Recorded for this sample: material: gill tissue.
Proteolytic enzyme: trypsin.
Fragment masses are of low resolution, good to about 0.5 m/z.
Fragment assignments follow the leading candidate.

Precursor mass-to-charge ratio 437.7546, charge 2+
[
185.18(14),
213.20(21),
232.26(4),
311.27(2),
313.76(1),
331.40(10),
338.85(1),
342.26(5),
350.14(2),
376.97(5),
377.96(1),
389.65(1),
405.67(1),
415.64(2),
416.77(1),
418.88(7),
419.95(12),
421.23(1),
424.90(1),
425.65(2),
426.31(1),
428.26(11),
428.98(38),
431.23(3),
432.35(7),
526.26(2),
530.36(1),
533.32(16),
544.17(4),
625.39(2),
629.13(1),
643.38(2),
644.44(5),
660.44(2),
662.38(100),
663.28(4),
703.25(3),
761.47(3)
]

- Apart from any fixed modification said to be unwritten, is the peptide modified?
  None.

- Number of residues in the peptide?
  8 residues long.

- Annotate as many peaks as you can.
  232.26 (y2+), 331.40 (y3+), 432.35 (y4+), 533.32 (y5+), 662.38 (y6+), 761.47 (y7+), 213.20 (b2+), 342.26 (b3+), 643.38 (b6+), 644.44 (y6-H2O+), 526.26 (b5-H2O+), 625.39 (b6-H2O+), 185.18 (a2+), 428.98 (precursor-H2O++), 663.28 (y6+ M+1)

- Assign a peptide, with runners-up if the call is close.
  IVETTVGR
P(correct): 0.99

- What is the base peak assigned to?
  m/z 662.38 is identified as y6+, representing the last 6 residues (ETTVGR), charge 1+.